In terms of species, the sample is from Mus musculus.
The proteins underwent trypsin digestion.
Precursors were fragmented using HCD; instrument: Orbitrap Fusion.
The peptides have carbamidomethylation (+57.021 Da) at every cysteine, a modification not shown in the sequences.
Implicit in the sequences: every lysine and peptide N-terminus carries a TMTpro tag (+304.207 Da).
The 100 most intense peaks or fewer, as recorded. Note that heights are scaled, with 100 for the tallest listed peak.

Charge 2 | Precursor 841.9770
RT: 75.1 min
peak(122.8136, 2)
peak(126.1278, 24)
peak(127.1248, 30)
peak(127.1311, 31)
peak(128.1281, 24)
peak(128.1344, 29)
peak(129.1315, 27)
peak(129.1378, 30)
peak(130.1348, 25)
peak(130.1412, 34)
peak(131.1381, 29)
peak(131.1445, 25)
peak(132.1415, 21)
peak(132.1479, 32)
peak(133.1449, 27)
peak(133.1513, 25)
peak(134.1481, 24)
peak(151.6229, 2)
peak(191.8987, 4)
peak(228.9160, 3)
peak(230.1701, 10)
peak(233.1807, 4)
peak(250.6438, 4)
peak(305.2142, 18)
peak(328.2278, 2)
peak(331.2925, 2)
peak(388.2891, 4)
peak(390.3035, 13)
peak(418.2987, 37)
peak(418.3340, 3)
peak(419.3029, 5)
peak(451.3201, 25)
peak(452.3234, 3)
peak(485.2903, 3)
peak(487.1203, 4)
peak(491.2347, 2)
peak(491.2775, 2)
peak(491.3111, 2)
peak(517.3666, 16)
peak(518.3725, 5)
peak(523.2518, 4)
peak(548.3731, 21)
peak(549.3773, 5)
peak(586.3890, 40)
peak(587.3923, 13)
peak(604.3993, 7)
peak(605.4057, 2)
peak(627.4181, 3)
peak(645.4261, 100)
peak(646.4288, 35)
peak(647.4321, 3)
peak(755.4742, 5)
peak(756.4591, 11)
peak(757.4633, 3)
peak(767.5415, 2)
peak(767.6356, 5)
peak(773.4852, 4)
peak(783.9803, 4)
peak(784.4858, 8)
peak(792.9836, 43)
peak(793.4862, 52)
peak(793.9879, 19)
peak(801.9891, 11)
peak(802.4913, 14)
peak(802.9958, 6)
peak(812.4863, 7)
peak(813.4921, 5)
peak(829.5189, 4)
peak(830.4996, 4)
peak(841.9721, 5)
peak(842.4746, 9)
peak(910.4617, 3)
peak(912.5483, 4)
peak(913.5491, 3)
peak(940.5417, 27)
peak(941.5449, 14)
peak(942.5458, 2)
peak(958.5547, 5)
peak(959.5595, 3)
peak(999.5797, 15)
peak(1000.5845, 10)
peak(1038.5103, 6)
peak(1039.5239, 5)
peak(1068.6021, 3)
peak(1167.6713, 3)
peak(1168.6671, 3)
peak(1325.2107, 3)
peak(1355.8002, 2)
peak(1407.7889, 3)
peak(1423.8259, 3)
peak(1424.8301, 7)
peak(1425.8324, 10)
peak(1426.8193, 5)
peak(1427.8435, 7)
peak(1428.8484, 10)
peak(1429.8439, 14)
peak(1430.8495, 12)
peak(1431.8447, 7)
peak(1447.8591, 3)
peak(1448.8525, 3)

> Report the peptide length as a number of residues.
A total of 9 residues.

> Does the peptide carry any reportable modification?
Yes, phosphorylation on S3.

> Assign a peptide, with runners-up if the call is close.
LVS(+79.97)PEQPPK (prob. 0.99)

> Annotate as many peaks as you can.
126.13 (reporter); 127.12 (reporter); 127.13 (reporter); 128.13 (reporter); 128.13 (reporter); 129.13 (reporter); 129.14 (reporter); 130.13 (reporter); 130.14 (reporter); 131.14 (reporter); 131.14 (reporter); 132.14 (reporter); 132.15 (reporter); 133.14 (reporter); 133.15 (reporter); 134.15 (reporter); 305.21 (whole tag); 390.30 (a1); 418.30 (b1); 419.30 (b1 iso1); 451.32 (y1); 452.32 (y1 iso1); 517.37 (b2); 518.37 (b2 iso1); 548.37 (y2); 549.38 (y2 iso1); 586.39 (b3-H3PO4); 587.39 (b3-H3PO4 iso1); 627.42 (y3-H2O); 645.43 (y3); 646.43 (y3 iso1); 647.43 (y3 iso2); 755.47 (y4-H2O); 756.46 (y4-NH3); 757.46 (y4-NH3 iso1); 773.49 (y4); 792.98 (prec-H3PO4++); 793.49 (prec-H3PO4++ iso1); 793.99 (prec-H3PO4++ iso2); 812.49 (b5-H3PO4); 813.49 (b5-H3PO4 iso1); 841.97 (prec++); 842.47 (prec++ iso1); 910.46 (b5); 940.54 (b6-H3PO4); 941.54 (b6-H3PO4 iso1); 942.55 (b6-H3PO4 iso2); 999.58 (y6); 1000.58 (y6 iso1); 1038.51 (b6); 1068.60 (y7-H3PO4); 1167.67 (y8-H3PO4); 1168.67 (y8-H3PO4 iso1)

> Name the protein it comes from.
Band 4.1-like protein 2 (Epb41l2, O70318), residues 490 to 498.

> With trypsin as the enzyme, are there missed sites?
Zero missed sites.